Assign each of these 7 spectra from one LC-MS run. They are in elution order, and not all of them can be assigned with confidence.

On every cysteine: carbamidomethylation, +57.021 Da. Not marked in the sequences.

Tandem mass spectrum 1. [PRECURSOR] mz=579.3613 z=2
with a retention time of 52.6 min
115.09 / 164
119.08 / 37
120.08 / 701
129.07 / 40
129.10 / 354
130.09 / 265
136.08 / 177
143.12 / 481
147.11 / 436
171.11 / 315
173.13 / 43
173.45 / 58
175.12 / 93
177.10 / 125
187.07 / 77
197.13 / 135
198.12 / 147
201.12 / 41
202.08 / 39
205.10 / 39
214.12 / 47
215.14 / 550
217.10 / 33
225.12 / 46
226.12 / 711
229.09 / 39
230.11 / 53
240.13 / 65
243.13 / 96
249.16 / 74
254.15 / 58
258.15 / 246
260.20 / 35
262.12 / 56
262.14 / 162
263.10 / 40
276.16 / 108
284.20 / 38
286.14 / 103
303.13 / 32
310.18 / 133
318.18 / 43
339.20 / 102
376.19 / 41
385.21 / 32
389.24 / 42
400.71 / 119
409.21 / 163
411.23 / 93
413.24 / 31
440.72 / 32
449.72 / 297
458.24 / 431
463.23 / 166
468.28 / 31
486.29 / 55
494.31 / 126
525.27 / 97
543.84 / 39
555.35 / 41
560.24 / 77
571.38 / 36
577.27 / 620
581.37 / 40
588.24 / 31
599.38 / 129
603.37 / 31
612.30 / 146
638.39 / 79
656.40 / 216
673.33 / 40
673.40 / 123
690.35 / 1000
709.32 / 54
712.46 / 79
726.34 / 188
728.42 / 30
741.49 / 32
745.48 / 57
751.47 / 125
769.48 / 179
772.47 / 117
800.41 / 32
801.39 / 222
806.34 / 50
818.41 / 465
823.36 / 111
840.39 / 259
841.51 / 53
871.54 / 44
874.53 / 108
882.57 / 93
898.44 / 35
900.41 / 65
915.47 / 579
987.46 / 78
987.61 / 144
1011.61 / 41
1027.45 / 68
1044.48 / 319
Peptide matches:
  AVIEK(+14.02)TIIEK, 0.90
Modified residues: methylation on K5
Backbone bonds with an ion: 9 of 9
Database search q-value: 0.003
From protein: Outer membrane autotransporter barrel domain protein (HMPREF0397_1639, D5REK4)
Organism: Fusobacterium nucleatum
Annotation: 129.10 (y1-H2O) | 130.09 (y1-NH3) | 143.12 (a2) | 147.11 (y1) | 171.11 (b2) | 258.15 (y2-H2O) | 276.16 (y2) | 284.20 (b3) | 389.24 (y3) | 413.24 (b4) | 486.29 (int IEK(+14.02)T) | 494.31 (y8++) | 543.84 (y9++) | 555.35 (b5) | 603.37 (y5) | 638.39 (b6-H2O) | 656.40 (b6) | 741.49 (a7) | 745.48 (y6) | 751.47 (b7-H2O) | 769.48 (b7) | 874.53 (y7) | 882.57 (b8) | 987.61 (y8) | 1011.61 (b9)

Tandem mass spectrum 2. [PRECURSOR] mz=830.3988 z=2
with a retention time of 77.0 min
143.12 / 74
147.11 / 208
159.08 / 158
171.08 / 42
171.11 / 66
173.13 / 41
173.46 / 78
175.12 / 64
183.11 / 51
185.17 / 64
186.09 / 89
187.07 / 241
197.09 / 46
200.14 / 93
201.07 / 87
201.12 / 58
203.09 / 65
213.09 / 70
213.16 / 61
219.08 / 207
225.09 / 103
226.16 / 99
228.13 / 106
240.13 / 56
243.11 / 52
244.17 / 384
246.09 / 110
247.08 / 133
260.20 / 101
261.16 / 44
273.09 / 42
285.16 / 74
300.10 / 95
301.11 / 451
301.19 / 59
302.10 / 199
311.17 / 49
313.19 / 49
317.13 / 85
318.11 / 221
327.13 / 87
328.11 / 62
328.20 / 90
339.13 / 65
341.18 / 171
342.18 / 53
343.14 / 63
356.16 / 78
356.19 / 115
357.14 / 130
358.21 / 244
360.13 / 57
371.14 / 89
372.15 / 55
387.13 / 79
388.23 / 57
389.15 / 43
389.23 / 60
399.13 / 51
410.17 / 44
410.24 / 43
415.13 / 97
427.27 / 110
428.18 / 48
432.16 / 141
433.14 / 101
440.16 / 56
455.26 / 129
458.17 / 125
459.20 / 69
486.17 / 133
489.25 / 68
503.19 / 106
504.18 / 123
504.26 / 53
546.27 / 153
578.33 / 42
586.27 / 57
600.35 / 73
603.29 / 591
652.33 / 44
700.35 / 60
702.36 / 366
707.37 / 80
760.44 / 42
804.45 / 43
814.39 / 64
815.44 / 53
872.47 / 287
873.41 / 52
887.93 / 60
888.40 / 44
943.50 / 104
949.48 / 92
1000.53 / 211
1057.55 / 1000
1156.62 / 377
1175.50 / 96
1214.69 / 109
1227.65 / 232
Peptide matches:
  DAN(+0.98)MAVGGAGIVGGMNPK, 0.55
  DANMAVGGAGIVGGMNPK at M+1, 0.45
The extra dalton could be deamidation or an isotope peak.
From protein: Glutaconyl-CoA decarboxylase subunit alpha (gcdA, D5RC23)
Organism: Fusobacterium nucleatum
Annotation, taking the likeliest candidate: 143.12 (int AV-CO) | 147.11 (y1) | 159.08 (a2) | 171.11 (int AV) | 185.17 (int IV-CO) | 186.09 (int GGA) | 187.07 (b2) | 203.09 (int MA) | 213.16 (int IV) | 219.08 (int N(+0.98)M-CO) | 226.16 (y2-H2O) | 228.13 (int AVG) | 243.11 (int GGAG) | 244.17 (y2) | 246.09 (int MN) | 247.08 (int N(+0.98)M) | 285.16 (int AVGG) | 302.10 (b3) | 318.11 (int AN(+0.98)M) | 341.18 (y3-NH3) | 343.14 (int MNP) | 358.21 (y3) | 360.13 (int GGMN) | 389.15 (int AN(+0.98)MA) | 415.13 (b4-H2O) | 433.14 (b4) | 486.17 (b5-H2O) | 489.25 (y4) | 504.18 (b5) | 546.27 (y5) | 586.27 (y6-NH3) | 603.29 (y6) | 702.36 (y7) | 815.44 (y8) | 872.47 (y9) | 943.50 (y10) | 1000.53 (y11) | 1057.55 (y12) | 1156.62 (y13) | 1227.65 (y14)

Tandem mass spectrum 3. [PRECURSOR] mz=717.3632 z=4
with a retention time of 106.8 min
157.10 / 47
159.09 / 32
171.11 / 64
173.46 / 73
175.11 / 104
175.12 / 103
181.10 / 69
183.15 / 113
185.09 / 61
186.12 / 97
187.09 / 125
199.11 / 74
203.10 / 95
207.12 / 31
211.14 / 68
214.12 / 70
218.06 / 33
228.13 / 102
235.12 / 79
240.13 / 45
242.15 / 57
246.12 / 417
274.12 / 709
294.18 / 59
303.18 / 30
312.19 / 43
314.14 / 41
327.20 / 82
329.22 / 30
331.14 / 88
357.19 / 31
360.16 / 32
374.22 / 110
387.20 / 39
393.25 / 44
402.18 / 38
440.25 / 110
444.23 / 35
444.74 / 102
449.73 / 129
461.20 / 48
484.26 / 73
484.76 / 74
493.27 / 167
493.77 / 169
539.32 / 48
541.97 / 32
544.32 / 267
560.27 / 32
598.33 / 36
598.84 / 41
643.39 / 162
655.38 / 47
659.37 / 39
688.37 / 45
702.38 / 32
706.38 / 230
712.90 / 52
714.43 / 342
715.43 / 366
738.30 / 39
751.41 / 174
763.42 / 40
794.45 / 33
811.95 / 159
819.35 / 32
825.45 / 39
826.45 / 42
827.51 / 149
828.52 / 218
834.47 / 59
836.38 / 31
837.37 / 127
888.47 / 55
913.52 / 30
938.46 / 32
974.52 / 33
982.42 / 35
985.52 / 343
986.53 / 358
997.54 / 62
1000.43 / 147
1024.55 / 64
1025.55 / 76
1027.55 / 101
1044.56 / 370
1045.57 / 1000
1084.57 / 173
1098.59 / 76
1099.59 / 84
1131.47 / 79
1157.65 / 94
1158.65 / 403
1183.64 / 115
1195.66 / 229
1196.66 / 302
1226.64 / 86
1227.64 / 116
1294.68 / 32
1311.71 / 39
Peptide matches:
  DSN(+0.98)KYEVYMLPTLQVSYKPTDFVK, 0.90
Modified residues: deamidation on N3
Backbone bonds with an ion: 14 of 23
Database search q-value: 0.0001
From protein: Major outer membrane protein (HMPREF0397_1003, D5RCR8)
Organism: Fusobacterium nucleatum
Annotation: 393.25 (y3) | 688.37 (y6-H2O) | 706.38 (y6) | 712.90 (y12++) | 738.30 (b6) | 763.42 (y13++) | 811.95 (y14++) | 819.35 (b7-H2O) | 834.47 (y7) | 837.37 (b7) | 982.42 (b8-H2O) | 997.54 (y8) | 1000.43 (b8) | 1084.57 (y9) | 1131.47 (b9) | 1183.64 (y10) | 1294.68 (y11-NH3) | 1311.71 (y11)

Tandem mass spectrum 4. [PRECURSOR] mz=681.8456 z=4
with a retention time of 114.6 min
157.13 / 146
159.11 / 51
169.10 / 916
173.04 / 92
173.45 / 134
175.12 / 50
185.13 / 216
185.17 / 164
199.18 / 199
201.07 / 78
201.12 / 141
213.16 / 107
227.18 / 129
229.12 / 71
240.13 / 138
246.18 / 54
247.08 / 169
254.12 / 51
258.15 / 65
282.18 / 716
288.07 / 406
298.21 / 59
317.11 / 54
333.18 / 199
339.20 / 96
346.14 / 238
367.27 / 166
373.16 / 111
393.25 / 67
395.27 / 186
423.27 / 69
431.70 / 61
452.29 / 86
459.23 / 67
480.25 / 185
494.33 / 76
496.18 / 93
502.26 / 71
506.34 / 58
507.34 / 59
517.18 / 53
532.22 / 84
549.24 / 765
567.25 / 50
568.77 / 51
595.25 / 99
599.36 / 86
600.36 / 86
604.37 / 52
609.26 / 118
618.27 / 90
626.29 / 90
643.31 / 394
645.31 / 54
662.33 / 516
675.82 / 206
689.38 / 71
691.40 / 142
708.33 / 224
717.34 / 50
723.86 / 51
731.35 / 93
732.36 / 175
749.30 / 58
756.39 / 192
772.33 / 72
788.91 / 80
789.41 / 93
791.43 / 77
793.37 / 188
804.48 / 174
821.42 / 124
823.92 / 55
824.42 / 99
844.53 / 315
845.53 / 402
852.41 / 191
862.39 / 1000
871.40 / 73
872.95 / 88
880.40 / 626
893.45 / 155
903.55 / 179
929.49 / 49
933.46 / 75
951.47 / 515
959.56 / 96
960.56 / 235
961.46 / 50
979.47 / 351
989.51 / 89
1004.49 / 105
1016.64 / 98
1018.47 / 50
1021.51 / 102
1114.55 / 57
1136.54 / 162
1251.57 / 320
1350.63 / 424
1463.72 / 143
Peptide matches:
  NRYDIMSVPAIIVDDQHIYFGEK at M+1, 0.99
Modified residues: none
Backbone bonds with an ion: 17 of 22
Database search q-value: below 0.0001
From protein: Putative alkyl hydroperoxide reductase F subunit (trxB, D5RDF1)
Organism: Fusobacterium nucleatum
Annotation: 157.13 (int AI-CO) | 169.10 (int PA) | 185.13 (int AI) | 185.17 (int IV-CO) | 199.18 (int II-CO) | 201.12 (int DI-CO) | 213.16 (int IV) | 227.18 (int II) | 229.12 (int DI) | 254.12 (b2-NH3) | 258.15 (y2-H2O) | 282.18 (int PAI) | 298.21 (int AII) | 333.18 (y3) | 395.27 (int PAII) | 431.70 (b7-H2O++) | 480.25 (y4) | 494.33 (int PAIIV) | 496.18 (int DDQH) | 502.26 (y8-H2O++) | 532.22 (b4-NH3) | 549.24 (b4) | 568.77 (y9++) | 626.29 (y10++) | 643.31 (y5) | 662.33 (b5) | 675.82 (y11++) | 732.36 (y12++) | 756.39 (y6) | 788.91 (y13++) | 789.41 (y13++ 13C) | 793.37 (b6) | 824.42 (y14++) | 852.41 (a7) | 862.39 (b7-H2O) | 872.95 (y15++) | 880.40 (b7) | 893.45 (y7) | 951.47 (a8) | 961.46 (b8-H2O) | 979.47 (b8) | 1004.49 (y8-NH3) | 1021.51 (y8) | 1136.54 (y9) | 1251.57 (y10) | 1350.63 (y11) | 1463.72 (y12)

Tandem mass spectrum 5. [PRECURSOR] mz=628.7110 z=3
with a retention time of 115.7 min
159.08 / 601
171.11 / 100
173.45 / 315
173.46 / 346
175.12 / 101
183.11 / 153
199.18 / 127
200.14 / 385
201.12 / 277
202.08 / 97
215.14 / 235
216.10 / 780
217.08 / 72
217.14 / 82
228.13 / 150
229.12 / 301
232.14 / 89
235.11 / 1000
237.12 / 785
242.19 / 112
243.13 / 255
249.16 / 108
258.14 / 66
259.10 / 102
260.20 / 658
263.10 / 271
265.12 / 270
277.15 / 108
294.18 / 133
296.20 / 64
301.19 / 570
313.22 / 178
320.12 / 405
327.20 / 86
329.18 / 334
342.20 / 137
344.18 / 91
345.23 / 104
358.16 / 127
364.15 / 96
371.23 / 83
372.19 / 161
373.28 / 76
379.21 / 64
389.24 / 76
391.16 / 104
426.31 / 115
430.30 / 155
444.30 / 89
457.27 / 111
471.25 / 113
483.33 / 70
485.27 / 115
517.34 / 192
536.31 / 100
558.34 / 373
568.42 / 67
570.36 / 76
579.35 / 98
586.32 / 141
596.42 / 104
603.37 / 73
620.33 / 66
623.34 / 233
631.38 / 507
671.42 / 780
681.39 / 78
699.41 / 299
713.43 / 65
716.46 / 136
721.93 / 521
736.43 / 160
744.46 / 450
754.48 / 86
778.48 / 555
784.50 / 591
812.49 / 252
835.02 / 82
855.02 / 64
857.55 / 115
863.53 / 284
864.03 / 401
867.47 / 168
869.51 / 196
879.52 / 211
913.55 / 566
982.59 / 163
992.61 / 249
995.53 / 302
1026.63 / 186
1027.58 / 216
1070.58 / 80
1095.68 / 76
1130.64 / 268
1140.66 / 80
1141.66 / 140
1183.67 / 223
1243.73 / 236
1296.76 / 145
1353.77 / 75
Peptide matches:
  SAGIIGK(+14.02)LGSEIINSGIIK, 0.85
  another sequence or form, 0.15
Modified residues: methylation on K7
Backbone bonds with an ion: 14 of 18
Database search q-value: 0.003
From protein: Outer membrane autotransporter barrel domain protein (HMPREF0397_0489, D5RBA4)
Organism: Fusobacterium nucleatum
Annotation: 159.08 (b2) | 216.10 (b3) | 242.19 (y2-H2O) | 258.14 (int LGS) | 259.10 (int NSG) | 260.20 (y2) | 301.19 (a4) | 313.22 (int IGK(+14.02)) | 329.18 (b4) | 371.23 (int SGII) | 372.19 (int INSG) | 373.28 (y3) | 426.31 (int IIGK(+14.02)) | 430.30 (y4) | 517.34 (y5) | 631.38 (y6) | 721.93 (y14++) | 744.46 (y7) | 754.48 (b8) | 778.48 (y15++) | 835.02 (y16++) | 855.02 (y17-NH3++) | 857.55 (y8) | 863.53 (y17++) | 864.03 (y17++ 13C) | 869.51 (b18++) | 1027.58 (b11) | 1130.64 (y11) | 1140.66 (b12) | 1243.73 (y12)

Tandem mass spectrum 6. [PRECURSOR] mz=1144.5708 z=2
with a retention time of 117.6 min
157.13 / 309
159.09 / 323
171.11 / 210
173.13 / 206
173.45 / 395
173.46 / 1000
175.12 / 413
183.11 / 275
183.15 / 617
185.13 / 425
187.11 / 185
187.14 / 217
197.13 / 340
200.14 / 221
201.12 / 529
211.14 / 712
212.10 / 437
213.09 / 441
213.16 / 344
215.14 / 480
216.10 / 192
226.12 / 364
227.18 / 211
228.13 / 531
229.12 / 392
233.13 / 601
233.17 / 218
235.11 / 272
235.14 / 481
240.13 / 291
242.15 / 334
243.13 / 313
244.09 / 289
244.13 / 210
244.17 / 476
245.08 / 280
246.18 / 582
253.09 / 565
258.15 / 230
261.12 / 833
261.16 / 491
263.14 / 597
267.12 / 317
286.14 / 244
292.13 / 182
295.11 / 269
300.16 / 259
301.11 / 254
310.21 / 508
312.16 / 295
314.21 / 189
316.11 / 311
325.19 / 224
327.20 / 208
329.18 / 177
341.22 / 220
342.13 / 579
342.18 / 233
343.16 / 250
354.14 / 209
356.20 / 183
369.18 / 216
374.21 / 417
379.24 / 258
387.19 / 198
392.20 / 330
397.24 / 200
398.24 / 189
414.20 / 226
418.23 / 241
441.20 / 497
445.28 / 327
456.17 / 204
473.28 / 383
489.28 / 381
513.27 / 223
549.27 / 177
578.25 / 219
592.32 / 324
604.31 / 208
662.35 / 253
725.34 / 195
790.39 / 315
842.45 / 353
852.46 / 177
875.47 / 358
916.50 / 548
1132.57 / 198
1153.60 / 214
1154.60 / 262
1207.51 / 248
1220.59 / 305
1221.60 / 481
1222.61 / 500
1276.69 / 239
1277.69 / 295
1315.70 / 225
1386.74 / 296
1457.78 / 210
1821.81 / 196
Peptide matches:
  VYAEDIKDDSSVLFLSIMNK at M+1, 0.50
  another sequence or form, 0.50
Annotation: 235.14 (a2) | 244.13 (y2-NH3) | 261.16 (y2) | 263.14 (b2) | 392.20 (y3) | 578.25 (b5) | 592.32 (y5) | 790.39 (y14-NH3++) | 852.46 (y7)

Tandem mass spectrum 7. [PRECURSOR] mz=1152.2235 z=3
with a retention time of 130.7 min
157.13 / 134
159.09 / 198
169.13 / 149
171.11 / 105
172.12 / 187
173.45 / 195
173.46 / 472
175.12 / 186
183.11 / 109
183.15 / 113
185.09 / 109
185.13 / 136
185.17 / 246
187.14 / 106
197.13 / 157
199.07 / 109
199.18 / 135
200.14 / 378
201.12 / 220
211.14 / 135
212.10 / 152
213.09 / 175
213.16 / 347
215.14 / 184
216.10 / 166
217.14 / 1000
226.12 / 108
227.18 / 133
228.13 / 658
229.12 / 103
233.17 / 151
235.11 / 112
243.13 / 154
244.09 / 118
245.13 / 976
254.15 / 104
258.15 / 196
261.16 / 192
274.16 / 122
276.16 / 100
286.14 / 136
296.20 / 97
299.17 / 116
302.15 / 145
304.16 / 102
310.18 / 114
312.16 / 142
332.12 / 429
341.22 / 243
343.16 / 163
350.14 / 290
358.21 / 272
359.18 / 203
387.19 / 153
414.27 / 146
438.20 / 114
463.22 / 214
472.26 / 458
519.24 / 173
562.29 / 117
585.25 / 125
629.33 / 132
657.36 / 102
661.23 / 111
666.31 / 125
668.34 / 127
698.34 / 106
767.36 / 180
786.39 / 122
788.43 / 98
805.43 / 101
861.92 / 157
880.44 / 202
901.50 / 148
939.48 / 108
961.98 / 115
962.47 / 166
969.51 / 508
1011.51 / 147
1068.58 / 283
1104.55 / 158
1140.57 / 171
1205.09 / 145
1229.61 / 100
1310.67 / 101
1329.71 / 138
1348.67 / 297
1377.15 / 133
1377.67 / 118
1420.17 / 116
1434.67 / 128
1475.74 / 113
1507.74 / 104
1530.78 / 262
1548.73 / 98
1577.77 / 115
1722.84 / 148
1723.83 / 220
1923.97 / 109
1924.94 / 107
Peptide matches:
  MLINIDSEEEAWVTVGSAGGREIDITFNEEK at M+2, 0.98
Modified residues: none
Backbone bonds with an ion: 16 of 30
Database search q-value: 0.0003
From protein: Cytosol non-specific dipeptidase (FN1277, Q8RE49)
Organism: Fusobacterium nucleatum
Annotation: 159.09 (immonium W) | 216.10 (int GSA) | 217.14 (a2) | 245.13 (b2) | 258.15 (y2-H2O) | 276.16 (y2) | 341.22 (int LIN) | 343.16 (int NID) | 358.21 (b3) | 387.19 (y3-H2O) | 472.26 (b4) | 519.24 (y4) | 666.31 (y5) | 767.36 (y6) | 861.92 (y16++) | 880.44 (y7) | 961.98 (y18++) | 962.47 (y18++ 13C) | 1011.51 (y19++) | 1104.55 (y20++) | 1229.61 (b23++) | 1377.15 (y25++) | 1434.67 (y26++) | 1507.74 (y13) | 1722.84 (y16) | 1723.83 (y16 13C)

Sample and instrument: Source species: Fusobacterium nucleatum subsp. nucleatum ATCC 23726. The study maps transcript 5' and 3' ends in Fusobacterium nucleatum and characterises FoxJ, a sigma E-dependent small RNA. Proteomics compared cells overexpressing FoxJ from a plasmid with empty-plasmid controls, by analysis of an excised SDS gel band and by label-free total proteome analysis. The sample: strain: ATCC 23726; material: cells; genome: NZ_CP028109.1. The digestion used trypsin. Instrument: Orbitrap Fusion (fragmentation by HCD).